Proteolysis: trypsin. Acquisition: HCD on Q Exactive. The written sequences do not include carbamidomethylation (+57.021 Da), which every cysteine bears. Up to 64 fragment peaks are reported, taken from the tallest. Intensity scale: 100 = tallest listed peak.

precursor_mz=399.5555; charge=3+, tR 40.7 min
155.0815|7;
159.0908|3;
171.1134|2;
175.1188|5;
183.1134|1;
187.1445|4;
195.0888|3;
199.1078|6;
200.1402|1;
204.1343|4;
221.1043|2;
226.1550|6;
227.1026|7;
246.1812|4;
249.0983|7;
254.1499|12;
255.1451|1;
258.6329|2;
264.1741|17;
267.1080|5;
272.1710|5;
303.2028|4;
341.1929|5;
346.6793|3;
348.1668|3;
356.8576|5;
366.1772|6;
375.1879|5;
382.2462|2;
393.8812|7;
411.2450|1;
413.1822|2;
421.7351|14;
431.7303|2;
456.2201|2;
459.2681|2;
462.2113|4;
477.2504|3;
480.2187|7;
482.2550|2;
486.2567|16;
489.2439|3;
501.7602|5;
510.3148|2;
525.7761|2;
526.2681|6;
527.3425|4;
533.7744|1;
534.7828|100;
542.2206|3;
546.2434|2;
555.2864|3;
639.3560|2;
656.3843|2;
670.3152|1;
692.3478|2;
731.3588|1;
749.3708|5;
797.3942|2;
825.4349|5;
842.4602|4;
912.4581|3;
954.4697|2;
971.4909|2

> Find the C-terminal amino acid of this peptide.
Arginine (R).

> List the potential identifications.
KPEWEVRPR [99%]

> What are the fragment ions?
534.7828 y8++ | 264.1741 y4++ | 486.2567 y7++ | 421.7351 y6++ | 227.1026 int. PE | 393.8812 precursor-NH3+++ | 199.1078 int. PE-CO | 226.1550 b2 | 526.2681 y8-NH3++ | 356.8576 y8+++ | 175.1188 y1 | 825.4349 y6-NH3 | 272.1710 y2 | 527.3425 y4 | 842.4602 y6 | 542.2206 int. PEWE | 159.0908 imm W | 477.2504 y7-H2O++ | 954.4697 y7-NH3 | 639.3560 y5-NH3 | 510.3148 y4-NH3 | 656.3843 y5 | 525.7761 y8-H2O++ | 797.3942 int. PEWEVR | 413.1822 int. PEW | 255.1451 y2-NH3 | 670.3152 b5 | 411.2450 y3-NH3